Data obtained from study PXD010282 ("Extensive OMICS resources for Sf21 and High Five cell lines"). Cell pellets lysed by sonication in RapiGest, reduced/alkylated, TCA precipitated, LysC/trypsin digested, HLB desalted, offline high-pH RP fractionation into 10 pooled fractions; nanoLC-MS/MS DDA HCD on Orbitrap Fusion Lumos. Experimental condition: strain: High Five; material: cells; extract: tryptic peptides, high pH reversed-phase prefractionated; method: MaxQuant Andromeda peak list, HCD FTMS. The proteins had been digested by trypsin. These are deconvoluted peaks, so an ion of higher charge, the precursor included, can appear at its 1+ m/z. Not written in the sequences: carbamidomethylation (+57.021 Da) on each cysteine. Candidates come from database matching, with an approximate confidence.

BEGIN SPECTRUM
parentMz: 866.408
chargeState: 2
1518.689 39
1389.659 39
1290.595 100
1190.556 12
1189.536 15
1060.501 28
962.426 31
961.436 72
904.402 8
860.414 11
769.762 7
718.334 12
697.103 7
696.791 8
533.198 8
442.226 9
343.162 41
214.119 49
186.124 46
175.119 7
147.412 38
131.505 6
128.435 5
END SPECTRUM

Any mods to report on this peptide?
No, nothing to report.

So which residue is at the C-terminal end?
R = arginine.

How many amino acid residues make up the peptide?
It contains 14 residues.

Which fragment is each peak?
1290.595 [y10] | 961.436 [y7] | 214.119 [b2] | 186.124 [a2] | 343.162 [b3] | 1518.689 [y12] | 1389.659 [y11] | 1060.501 [y8] | 1189.536 [y9] | 718.334 [y5] | 442.226 [b4] | 904.402 [y6] | 175.119 [y1]

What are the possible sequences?
1. NVEVTEVGWNWENR, 99%

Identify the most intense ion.
The peak at m/z 1290.595 is y10: the last 10 residues (TEVGWNWENR), charge 1+.